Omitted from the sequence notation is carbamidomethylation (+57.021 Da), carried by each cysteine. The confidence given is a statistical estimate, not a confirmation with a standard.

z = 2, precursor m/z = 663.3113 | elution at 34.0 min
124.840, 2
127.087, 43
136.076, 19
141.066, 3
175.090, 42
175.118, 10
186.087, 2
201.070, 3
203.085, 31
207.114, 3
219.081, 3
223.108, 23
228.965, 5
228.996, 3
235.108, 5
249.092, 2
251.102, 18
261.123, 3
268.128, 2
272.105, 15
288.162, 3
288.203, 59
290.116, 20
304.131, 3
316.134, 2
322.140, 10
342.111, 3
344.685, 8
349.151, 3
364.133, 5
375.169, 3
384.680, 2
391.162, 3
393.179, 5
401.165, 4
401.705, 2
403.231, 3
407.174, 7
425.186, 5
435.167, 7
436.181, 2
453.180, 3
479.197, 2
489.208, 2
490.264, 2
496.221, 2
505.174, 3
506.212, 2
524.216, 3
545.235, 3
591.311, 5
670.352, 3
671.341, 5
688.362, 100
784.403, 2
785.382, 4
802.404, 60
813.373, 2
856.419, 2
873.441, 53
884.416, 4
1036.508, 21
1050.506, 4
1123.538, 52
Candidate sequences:
- AMSYANPTSDIR (99%)
Mods: none | Calculated monoisotopic mass: 1324.6082 Da | Precursor mass error: -0.1 ppm | Explained intensity: 84% | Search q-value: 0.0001 | Precursor neutral mass: 1324.608 Da | Order taken from the database: A1-M2
Ions assigned:
124.840, 2 "?"
127.087, 43 "?"
136.076, 19 "Y immonium"
141.066, 3 "?"
175.090, 42 "a2"
175.118, 10 "y1"
186.087, 2 "AN internal"
201.070, 3 "MS-H2O internal"
203.085, 31 "b2"
207.114, 3 "YA-CO internal"
219.081, 3 "MS internal"
223.108, 23 "SY-CO internal"
228.965, 5 "?"
228.996, 3 "?"
235.108, 5 "YA internal"
249.092, 2 "?"
251.102, 18 "SY internal"
261.123, 3 "?"
268.128, 2 "?"
272.105, 15 "b3-H2O"
288.162, 3 "?"
288.203, 59 "y2"
290.116, 20 "b3"
304.131, 3 "SYA-H2O internal"
316.134, 2 "?"
322.140, 10 "SYA internal"
342.111, 3 "?"
344.685, 8 "y6²⁺"
349.151, 3 "YAN internal"
364.133, 5 "?"
375.169, 3 "?"
384.680, 2 "?"
391.162, 3 "?"
393.179, 5 "?"
401.165, 4 "PTSD internal"
401.705, 2 "y7²⁺"
403.231, 3 "y3"
407.174, 7 "?"
425.186, 5 "a4"
435.167, 7 "b4-H2O"
436.181, 2 "SYAN internal"
453.180, 3 "b4"
479.197, 2 "?"
489.208, 2 "?"
490.264, 2 "y4"
496.221, 2 "a5"
505.174, 3 "?"
506.212, 2 "?"
524.216, 3 "b5"
545.235, 3 "?"
591.311, 5 "y5"
670.352, 3 "y6-H2O"
671.341, 5 "y6-NH3"
688.362, 100 "y6"
784.403, 2 "?"
785.382, 4 "y7-NH3"
802.404, 60 "y7"
813.373, 2 "?"
856.419, 2 "y8-NH3"
873.441, 53 "y8"
884.416, 4 "?"
1036.508, 21 "y9"
1050.506, 4 "?"
1123.538, 52 "y10"

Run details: The digest was prepared with trypsin. Recorded with HCD fragmentation (instrument: Orbitrap Exploris 480).